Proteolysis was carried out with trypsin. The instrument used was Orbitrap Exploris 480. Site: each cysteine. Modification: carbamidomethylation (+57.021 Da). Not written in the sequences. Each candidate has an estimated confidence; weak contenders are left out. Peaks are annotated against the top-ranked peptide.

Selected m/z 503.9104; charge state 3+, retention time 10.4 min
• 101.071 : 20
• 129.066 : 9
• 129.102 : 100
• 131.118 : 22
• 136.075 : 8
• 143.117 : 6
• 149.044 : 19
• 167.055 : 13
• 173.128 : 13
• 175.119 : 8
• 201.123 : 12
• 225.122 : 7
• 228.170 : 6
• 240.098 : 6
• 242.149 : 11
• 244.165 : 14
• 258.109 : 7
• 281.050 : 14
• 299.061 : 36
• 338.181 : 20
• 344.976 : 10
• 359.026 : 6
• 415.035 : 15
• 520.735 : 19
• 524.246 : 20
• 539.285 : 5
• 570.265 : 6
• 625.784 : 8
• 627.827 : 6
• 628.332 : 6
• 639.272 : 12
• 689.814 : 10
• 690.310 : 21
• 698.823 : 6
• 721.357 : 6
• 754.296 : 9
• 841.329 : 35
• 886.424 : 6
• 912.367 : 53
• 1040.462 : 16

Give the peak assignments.
175.119,y1+
338.181,y2+
524.246,y4+
639.272,y5+
754.296,y6+
841.329,y7+
912.367,y8+
1040.462,y9+
520.735,y9++
570.265,y10++
698.823,y12++
242.149,b2+
625.784,y11-H2O++
689.814,y12-H2O++
690.310,y12-NH3++
225.122,b2-NH3+
228.170,int VK
240.098,int QE-H2O
258.109,int QE
101.071,immonium Q
136.075,immonium Y

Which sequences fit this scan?
IQEVKASDDGEYR (very high, 99%)

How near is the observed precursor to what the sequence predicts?
That is an error of -0.9 ppm, since the calculated m/z is 503.9108.

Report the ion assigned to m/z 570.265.
The ion y10++ accounts for m/z 570.265: the last 10 residues (VKASDDGEYR), charge 2+.

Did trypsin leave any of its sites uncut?
1 in total, after K5.

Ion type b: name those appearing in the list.
b2.